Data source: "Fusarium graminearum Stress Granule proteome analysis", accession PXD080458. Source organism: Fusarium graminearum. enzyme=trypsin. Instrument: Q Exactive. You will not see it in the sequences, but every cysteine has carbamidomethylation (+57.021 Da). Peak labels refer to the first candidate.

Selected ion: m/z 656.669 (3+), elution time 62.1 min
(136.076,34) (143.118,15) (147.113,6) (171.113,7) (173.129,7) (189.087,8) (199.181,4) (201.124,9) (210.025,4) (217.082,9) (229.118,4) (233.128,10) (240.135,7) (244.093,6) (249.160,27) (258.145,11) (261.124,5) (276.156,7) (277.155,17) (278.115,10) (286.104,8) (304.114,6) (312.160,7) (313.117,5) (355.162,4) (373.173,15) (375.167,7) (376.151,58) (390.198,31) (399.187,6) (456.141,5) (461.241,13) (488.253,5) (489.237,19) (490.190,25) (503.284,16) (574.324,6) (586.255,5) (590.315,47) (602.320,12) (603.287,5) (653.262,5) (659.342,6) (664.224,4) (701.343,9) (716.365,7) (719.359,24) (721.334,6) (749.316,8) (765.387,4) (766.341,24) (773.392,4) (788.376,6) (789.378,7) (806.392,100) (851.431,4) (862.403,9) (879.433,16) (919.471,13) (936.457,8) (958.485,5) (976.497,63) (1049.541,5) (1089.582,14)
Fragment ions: y1 +K = 147.113 | y2 +E = 276.156 | y3 +N = 390.198 | y4 +L = 503.284 | y5 +S = 590.315 | y6 +E = 719.359 | y7 +S = 806.392 | y8 +I = 919.471 | y9 +G = 976.497 | y10 +L = 1089.582 | b2 +IY = 277.155 | b4 +NP = 488.253 | b6 +YD = 766.341 | b7 +I = 879.433 | b9 +LG = 1049.541 | y2-18 = 258.145 | y3-17 = 373.173 | y6-18 = 701.343 | y7-18 = 788.376 | y9-18 = 958.485 | b6-17 = 749.316 | b7-17 = 862.403 | a2 = 249.160 | a7 = 851.431 | int. LG-28 = 143.118 | int. LG = 171.113 | int. IS-28 = 173.129 | int. SE-28 = 189.087 | int. IS = 201.124 | int. SE = 217.082 | int. DI = 229.118 | int. PY-28 = 233.128 | int. NE = 244.093 | int. PY = 261.124 | int. YN = 278.115 | int. SES-18 = 286.104 | int. SES = 304.114 | int. YNP = 375.167 | int. PYD = 376.151 | int. PYDI = 489.237 | int. PYDIL = 602.320 | int. PYDILG = 659.342 | Y immonium = 136.076
Top candidate: IYNPYDILGISESLNEK, probability 99%
Formula: C89H138N20O30
Calculated monoisotopic mass: 1966.9888 Da
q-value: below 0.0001
Precursor neutral mass: 1966.985 Da